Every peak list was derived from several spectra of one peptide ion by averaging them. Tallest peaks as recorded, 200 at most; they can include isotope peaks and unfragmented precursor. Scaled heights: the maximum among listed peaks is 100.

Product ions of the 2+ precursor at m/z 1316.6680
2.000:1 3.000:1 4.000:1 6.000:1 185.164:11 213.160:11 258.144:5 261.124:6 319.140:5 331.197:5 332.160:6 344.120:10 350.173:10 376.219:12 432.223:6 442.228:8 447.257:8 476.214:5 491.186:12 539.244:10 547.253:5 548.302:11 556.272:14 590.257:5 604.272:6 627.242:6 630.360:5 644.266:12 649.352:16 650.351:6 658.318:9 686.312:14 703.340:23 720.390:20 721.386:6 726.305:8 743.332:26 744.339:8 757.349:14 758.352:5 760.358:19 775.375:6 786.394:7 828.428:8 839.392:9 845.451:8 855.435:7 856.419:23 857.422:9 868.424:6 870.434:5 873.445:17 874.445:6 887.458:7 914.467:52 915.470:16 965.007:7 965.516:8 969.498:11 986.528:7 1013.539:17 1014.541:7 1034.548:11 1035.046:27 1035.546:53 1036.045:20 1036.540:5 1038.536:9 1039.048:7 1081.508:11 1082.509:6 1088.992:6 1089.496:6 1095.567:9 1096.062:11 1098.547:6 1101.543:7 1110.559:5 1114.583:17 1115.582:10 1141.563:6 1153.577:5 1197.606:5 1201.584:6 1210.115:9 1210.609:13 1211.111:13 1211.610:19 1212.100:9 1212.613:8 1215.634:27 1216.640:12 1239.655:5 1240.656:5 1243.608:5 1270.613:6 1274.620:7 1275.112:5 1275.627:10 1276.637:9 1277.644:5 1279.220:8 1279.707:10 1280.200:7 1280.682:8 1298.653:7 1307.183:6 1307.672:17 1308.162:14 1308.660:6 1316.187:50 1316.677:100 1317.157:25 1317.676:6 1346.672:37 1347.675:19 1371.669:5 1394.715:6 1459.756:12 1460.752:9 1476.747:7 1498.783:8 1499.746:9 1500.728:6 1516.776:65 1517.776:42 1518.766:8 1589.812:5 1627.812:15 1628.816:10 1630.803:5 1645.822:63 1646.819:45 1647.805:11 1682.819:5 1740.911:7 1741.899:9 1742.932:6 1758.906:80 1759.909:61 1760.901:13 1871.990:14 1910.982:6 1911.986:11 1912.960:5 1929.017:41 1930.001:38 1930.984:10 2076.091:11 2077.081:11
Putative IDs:
* VINDNFGIIEGLMTTVHATTATQK(+58.01) (0.90)
Modified residues: carboxymethylation on K24; Bonds covered: 8 of 23; From protein: Glyceraldehyde-3-phosphate dehydrogenase A (gapA, P0A9B2); Position in protein: 161-184; Organism: Escherichia coli; Order not fixed by the main ion series: V1-I2, E10-K24
Peaks accounted for: 1153.577 y21^2, 213.160 b2, 442.228 b4, 556.272 b5, 703.340 b6, 760.358 b7, 873.445 b8, 986.528 b9, 1911.986 y18-H2O, 1912.960 y18-NH3, 1201.584 y22-H2O^2, 539.244 b5-NH3, 686.312 b6-NH3, 743.332 b7-NH3, 855.435 b8-H2O, 856.419 b8-NH3, 969.498 b9-NH3, 1098.547 b10-NH3, 1499.746 b14-H2O, 1500.728 b14-NH3, 1141.563 b22-H2O^2, 185.164 a2, 845.451 a8, 1307.672 p-H2O^2, 1316.677 p^2, 319.140 internal-NFG, 344.120 internal-NDN, 432.223 internal-NFGI, 491.186 internal-NDNF, 744.339 b7-NH3+i, 857.422 b8-NH3+i, 874.445 b8+i, 1308.162 p-H2O^2+i, 1308.660 p-H2O^2+2i, 1317.157 p^2+i, 1317.676 p^2+2i

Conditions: The sample originates from Escherichia coli. Which fragmentation method? HCD.